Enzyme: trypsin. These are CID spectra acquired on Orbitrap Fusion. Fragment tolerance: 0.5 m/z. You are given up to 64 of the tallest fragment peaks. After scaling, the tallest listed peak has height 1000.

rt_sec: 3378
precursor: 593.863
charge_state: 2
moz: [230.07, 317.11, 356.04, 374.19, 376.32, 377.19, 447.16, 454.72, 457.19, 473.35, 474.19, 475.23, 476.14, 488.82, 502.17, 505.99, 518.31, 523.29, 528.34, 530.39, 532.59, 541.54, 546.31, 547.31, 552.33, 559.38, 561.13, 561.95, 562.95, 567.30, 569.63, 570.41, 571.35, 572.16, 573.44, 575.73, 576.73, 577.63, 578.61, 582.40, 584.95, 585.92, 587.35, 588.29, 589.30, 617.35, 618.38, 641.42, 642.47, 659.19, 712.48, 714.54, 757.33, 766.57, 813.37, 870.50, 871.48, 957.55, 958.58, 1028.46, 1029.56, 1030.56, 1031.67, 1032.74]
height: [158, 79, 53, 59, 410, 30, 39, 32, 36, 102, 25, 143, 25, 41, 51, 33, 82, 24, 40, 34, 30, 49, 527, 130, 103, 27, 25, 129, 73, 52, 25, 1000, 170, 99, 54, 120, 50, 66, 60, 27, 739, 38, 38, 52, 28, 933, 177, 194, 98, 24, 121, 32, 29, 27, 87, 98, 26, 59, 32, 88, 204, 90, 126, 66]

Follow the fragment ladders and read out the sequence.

The precursor is at m/z 593.863, its charge is 2+, and its neutral mass is 1185.711 Da.

Beginning at water plus a proton (19.018), read the y ions from the C-terminus:
y1 376.32: +357.30 = K(+229.16)
y2 473.35: +97.03 = P
y3 570.41: +97.06 = P
y4 641.42: +71.01 = A
y5 712.48: +71.06 = A
y6 813.37: +100.89 = T
y7 870.50: +57.13 = G
Subtracting the last y ion from MH+: 316.22 = S with the terminal +229.16

b series | from N-terminus | start H+ (1.007):
b1 317.11: +316.10 = S with the terminal +229.16
b2 374.19: +57.08 = G
b3 475.23: +101.04 = T
b4 546.31: +71.08 = A
b5 617.35: +71.04 = A
b6 714.54: +97.19 = P
The last b ion falls 454.17 short of MH+ minus water, which corresponds to perhaps K(+229.16) + P (order unknown)

(+229.16)-SGTAAPPK(+229.16) matches; calculated mass 1185.712 Da.

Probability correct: 0.99
Peaks accounted for: 317.11 b(1); 374.19 b(2); 376.32 y(1); 377.19 y(1) isotope; 457.19 b(3)-H2O; 473.35 y(2); 474.19 y(2) isotope; 475.23 b(3); 476.14 b(3) isotope; 518.31 a(4); 528.34 b(4)-H2O; 546.31 b(4); 547.31 b(4) isotope; 552.33 y(3)-H2O; 570.41 y(3); 571.35 y(3) isotope; 584.95 precursor-H2O++; 617.35 b(5); 618.38 b(5) isotope; 641.42 y(4); 642.47 y(4) isotope; 712.48 y(5); 714.54 b(6); 813.37 y(6); 870.50 y(7); 871.48 y(7) isotope